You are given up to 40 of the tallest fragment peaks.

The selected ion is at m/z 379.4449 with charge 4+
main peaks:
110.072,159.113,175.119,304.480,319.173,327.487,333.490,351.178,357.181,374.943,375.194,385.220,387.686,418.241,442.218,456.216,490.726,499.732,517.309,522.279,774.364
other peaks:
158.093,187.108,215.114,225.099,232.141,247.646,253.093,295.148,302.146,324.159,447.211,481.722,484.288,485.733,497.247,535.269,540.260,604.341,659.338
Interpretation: RVEHHDHSVVSGR
Probability correct: 99%
Mods: none | Chemical formula: C62H99N25O20 | Theoretical neutral mass: 1513.7498 Da | Mass error: +0.4 ppm | Intensity explained: 80% | Backbone bonds with an ion: 10 of 12 | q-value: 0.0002 | Precursor neutral mass: 1513.750 Da | Stretches of unproven order: R1-E3
Marked peaks: y4 = 418.241; y3 = 319.173; b8-18^2+ = 490.726; imm. H = 110.072; b8^2+ = 499.732; b7^2+ = 456.216; b8^3+ = 333.490; b6^2+ = 387.686; b6 = 774.364; b4 = 522.279; b3 = 385.220; b7^3+ = 304.480; int(SV-28) = 159.113; y1 = 175.119; y5 = 517.309; precursor-18^4+ 13C = 375.194; precursor-18^4+ = 374.943; y2 = 232.141; b9-18^2+ = 540.260; y3-17 = 302.146; y1-17 = 158.093; b7-18^2+ = 447.211; int(HS) = 225.099; int(HD) = 253.093; y2-17 = 215.114; y6 = 604.341; b5 = 659.338; y9^2+ = 497.247; int(SV) = 187.108

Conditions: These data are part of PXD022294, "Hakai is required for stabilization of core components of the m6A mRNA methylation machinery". Organism: Drosophila melanogaster. Sample details: strain: S2R+; material: cells; silac mix: Hakai knockdown (heavy) vs lacZ control knockdown (light), forward. The digest was prepared with trypsin. Instrument: Q Exactive Plus (fragmentation by HCD).